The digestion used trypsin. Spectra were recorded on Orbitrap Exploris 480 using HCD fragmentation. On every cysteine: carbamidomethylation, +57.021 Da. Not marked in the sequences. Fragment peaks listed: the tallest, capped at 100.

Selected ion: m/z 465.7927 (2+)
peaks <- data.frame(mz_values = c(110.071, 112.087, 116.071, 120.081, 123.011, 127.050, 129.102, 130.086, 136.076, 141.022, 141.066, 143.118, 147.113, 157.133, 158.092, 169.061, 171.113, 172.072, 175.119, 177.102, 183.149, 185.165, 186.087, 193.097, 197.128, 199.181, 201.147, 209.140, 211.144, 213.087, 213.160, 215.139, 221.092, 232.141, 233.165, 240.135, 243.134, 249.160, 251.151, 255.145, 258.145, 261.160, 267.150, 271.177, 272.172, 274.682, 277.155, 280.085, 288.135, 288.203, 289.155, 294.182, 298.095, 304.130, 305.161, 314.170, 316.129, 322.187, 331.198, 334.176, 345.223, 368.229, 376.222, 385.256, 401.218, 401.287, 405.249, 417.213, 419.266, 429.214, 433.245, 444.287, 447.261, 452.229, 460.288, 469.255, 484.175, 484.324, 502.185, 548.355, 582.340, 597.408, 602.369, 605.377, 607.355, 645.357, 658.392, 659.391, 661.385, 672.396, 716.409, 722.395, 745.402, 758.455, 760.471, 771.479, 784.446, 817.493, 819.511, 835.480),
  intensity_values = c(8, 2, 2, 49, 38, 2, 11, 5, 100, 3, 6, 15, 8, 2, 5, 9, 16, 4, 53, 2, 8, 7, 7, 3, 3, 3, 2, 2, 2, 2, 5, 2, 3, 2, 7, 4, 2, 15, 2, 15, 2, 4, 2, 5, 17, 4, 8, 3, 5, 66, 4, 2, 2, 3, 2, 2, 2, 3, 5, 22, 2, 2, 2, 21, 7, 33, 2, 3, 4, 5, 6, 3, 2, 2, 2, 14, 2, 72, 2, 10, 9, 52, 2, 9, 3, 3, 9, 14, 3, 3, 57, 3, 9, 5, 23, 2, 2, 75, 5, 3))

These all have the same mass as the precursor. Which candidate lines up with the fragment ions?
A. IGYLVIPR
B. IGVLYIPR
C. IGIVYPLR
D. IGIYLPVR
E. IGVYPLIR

It is A, IGYLVIPR. Matched b and y fragment ions: 10 for A, 6 for B, 6 for C, 6 for D and 7 for E.

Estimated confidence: 99%
Peaks accounted for: 112.087 = Imm-R-NH3, 136.076 = Imm-Y, 143.118 = a2, 158.092 = y1-NH3, 171.113 = b2, 175.119 = y1, 183.149 = internal IP-CO, 185.165 = internal LV-CO, 193.097 = internal GY-CO, 211.144 = internal IP, 213.160 = internal LV, 221.092 = internal GY, 249.160 = internal YL-CO, 255.145 = y2-NH3, 272.172 = y2, 277.155 = internal YL, 334.176 = b3, 368.229 = y3-NH3, 376.222 = internal YLV, 385.256 = y3, 419.266 = a4, 433.245 = internal GYLV, 447.261 = b4, 484.324 = y4, 597.408 = y5, 760.471 = y6, 817.493 = y7